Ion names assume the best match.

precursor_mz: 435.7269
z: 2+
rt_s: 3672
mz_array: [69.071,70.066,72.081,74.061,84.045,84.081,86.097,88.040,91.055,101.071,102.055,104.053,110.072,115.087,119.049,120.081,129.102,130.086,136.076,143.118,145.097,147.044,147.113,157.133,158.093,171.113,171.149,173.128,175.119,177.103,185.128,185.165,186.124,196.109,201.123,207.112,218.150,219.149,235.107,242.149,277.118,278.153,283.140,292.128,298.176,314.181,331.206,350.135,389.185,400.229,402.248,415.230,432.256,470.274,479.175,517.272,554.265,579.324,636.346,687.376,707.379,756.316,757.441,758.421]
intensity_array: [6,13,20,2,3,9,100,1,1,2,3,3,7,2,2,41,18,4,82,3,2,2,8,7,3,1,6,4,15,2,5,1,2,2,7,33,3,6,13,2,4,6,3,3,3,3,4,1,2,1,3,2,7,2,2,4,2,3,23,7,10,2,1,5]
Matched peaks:
72.081  imm(V)
74.061  imm(T)
120.081  imm(F)
136.076  imm(Y)
158.093  y1-NH3
175.119  y1
207.112  a2
235.107  b2
292.128  b3
314.181  y3-NH3
331.206  y3
415.230  y4-NH3
432.256  y4
579.324  y5
636.346  y6
707.379  y7
ID: YAGFTGVR (99%)
Calculated mass: 869.4396 Da
Stretches of unproven order: G6-V7

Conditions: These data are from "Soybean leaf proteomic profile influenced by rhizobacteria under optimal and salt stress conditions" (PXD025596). Biological source: Glycine max. Proteins were cut into peptides with trypsin. Data were collected on Q Exactive HF.